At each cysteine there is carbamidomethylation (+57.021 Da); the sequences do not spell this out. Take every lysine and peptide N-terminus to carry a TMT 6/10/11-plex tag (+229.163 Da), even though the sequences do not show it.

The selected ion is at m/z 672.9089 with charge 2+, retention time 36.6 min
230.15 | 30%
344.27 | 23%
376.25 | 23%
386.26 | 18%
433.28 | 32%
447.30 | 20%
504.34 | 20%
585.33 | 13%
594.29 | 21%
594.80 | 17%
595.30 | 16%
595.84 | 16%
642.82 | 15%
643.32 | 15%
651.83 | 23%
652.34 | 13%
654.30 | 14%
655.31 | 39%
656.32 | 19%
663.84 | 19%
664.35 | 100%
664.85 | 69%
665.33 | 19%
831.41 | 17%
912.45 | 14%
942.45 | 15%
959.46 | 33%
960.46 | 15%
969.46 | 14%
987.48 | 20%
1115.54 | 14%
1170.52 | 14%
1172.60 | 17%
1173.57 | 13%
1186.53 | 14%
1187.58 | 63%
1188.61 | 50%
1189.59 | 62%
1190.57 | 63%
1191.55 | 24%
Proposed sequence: RQAQQAGK 98%
PTMs: only the fixed ones
Monoisotopic mass: 1343.8039 Da
Precursor error: -0.5 ppm
Explained intensity: 36%
Bond coverage: 6 of 7
Neutral mass: 1343.803 Da
Residues the ladder does not order: none
Matched peaks:
y1	376.25
b1	386.26
y2	433.28
y3	504.34
b3	585.33
parent-H2O^2+	664.35
parent-NH3^2+	664.85
y6	831.41
b6	912.45
y7-NH3	942.45
y7	959.46
y7 iso1	960.46
b7	969.46

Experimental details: Species listed for the study: Homo sapiens and Bos taurus. Conditions of this sample: strain: HEK293T; material: cells. Proteins were subjected to digestion with trypsin. Acquisition details: instrument Orbitrap Fusion Lumos, fragmentation CID. Fragment masses are of low resolution, good to about 0.5 m/z.